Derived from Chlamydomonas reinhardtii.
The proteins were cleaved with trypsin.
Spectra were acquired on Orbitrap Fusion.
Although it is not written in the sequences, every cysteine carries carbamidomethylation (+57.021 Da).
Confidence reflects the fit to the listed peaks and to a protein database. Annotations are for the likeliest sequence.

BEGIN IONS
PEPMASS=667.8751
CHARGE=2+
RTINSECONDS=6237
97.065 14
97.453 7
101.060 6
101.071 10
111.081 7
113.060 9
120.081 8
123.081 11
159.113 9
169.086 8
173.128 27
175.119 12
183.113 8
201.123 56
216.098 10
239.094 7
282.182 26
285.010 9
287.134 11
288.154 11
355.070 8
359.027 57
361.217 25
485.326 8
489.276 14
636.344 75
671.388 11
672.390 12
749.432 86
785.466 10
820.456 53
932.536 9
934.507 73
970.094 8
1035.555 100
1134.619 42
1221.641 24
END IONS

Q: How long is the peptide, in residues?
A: 12 residues in total.

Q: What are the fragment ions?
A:
mz,ion
175.12,y1+ +R
361.22,y3+ +SV
489.28,y4+ +Q
636.34,y5+ +F
749.43,y6+ +L
820.46,y7+ +A
934.51,y8+ +N
1035.56,y9+ +T
1134.62,y10+ +V
1221.64,y11+ +S
201.12,b2+ +IS
183.11,b2-H2O+
282.18,b3-H2O+
173.13,a2+
216.10,int. TN
287.13,int. TNA
288.15,int. SVT
101.07,imm. Q
120.08,imm. F

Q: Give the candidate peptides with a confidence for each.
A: ISVTNALFQSVR
Confidence: 0.99
Runners-up: none close

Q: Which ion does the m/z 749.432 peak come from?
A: The peak at m/z 749.432 is assigned to y6+, which represents the last 6 residues (LFQSVR), charge 1+.

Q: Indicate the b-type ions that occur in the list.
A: b2.